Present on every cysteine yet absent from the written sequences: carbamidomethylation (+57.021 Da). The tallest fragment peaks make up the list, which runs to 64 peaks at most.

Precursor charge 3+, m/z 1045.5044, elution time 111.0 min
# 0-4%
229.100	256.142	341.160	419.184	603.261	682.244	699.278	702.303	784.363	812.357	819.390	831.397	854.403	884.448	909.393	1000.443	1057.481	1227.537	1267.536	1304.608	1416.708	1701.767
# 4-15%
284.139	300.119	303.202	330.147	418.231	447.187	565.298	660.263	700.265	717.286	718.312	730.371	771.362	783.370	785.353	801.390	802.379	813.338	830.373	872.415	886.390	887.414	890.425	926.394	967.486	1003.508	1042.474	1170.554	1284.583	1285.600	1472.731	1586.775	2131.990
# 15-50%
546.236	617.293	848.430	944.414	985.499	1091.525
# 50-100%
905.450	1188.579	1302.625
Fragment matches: 303.20 [y3]; 418.23 [y4]; 565.30 [y5]; 848.43 [y7]; 905.45 [y8]; 1091.53 [y9]; 1188.58 [y10]; 1302.63 [y11]; 1472.73 [y13]; 1586.78 [y14]; 2131.99 [y19]; 819.39 [b8]; 890.43 [b9]; 1003.51 [b10]; 831.40 [y7-NH3]; 1285.60 [y11-NH3]; 702.30 [b7-H2O]; 872.42 [b9-H2O]; 985.50 [b10-H2O]; 1701.77 [b17-H2O]; 229.10 [internal-PM]; 256.14 [internal-PW-CO]; 284.14 [internal-PW]; 300.12 [internal-PSD]; 330.15 [internal-PMT]; 341.16 [internal-PWG]; 447.19 [internal-PSDF]; 546.24 [internal-PWFD]; 617.29 [internal-PSDFVA]; 660.26 [internal-PMTTDN]; 771.36 [internal-PWGPWF]
Putative peptide: ATTPSDFVAIPMTTDNGINPWGPWFDGVK
Certainty: very likely, 90%
Modifications: none
Calculated monoisotopic mass: 3133.4855 Da
Precursor mass error: +1.9 ppm
Protein's organism: Sordaria macrospora
Neutral mass: 3133.491 Da

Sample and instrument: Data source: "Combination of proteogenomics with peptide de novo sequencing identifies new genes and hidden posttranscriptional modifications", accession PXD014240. The sample derives from Sordaria macrospora. Experimental condition: strain: R19027 (wild type); genotype: wild type; genome: PRJNA391581; material: mycelium; time: 7 days; medium: BMM liquid medium; method: trypsin digestion, pH 8. The protease used was trypsin.